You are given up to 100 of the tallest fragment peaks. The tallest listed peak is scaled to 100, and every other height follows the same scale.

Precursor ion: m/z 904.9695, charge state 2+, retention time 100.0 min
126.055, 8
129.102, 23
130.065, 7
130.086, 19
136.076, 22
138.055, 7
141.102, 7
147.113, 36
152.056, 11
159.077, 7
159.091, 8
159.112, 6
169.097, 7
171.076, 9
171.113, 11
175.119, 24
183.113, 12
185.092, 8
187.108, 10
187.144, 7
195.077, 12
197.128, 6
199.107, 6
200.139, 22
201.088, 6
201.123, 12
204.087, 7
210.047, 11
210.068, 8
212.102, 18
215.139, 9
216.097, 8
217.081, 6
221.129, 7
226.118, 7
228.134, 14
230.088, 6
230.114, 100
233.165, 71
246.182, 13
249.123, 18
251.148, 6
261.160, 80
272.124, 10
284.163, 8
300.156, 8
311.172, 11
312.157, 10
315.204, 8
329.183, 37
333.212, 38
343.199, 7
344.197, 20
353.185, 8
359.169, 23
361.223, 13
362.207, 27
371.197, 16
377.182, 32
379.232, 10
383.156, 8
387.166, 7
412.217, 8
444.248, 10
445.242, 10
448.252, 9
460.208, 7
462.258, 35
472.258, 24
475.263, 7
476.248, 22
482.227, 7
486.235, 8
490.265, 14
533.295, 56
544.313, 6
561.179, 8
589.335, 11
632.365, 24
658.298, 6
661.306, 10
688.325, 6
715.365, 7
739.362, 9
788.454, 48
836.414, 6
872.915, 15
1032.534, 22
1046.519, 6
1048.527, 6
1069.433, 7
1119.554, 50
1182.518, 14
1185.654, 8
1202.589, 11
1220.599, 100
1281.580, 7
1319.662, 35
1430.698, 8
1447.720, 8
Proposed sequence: IFTQVTSEN(+0.98)GVVAESVK [98%]
Mods: deamidation on N9; Monoisotopic mass: 1807.9204 Da; Error: +2.3 ppm; Explained intensity: 72%; Bonds covered: 13 of 16; From protein: MATH domain-containing protein (pqn-87, G2HK03); Protein positions: 889-905; Measured neutral mass: 1807.924 Da
Matched peaks:
y1: 147.11
y2: 246.18
y3: 333.21
y4: 462.26
y5: 533.30
y6: 632.37
y8: 788.45
y10: 1032.53
y11: 1119.55
y12: 1220.60
y13: 1319.66
y14: 1447.72
b2: 261.16
b3: 362.21
b4: 490.27
b5: 589.34
y1-H2O: 129.10
y1-NH3: 130.09
y3-H2O: 315.20
y4-H2O: 444.25
y12-H2O: 1202.59
y14-NH3: 1430.70
y14-H2O²⁺: 715.37
b3-H2O: 344.20
b4-H2O: 472.26
a2: 233.17
int SV-CO: 159.11
int SV-H2O: 169.10
int VA: 171.11
int VT-H2O: 183.11
int SV: 187.11
int QV-CO: 200.14
int AE: 201.09
int VT: 201.12
int TQ-H2O: 212.10
int SE: 217.08
int FT-CO: 221.13
int QV: 228.13
int TQ: 230.11
int FT: 249.12
int N(+0.98)GV: 272.12
int VAE: 300.16
int TQV-H2O: 311.17
int TQV: 329.18
int FTQ-H2O: 359.17
int FTQ: 377.18
int FTQV: 476.25

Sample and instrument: Species listed for the study: Caenorhabditis elegans and Homo sapiens. The peptides come from proteins digested with trypsin. Instrument = Q Exactive HF; fragmentation = HCD.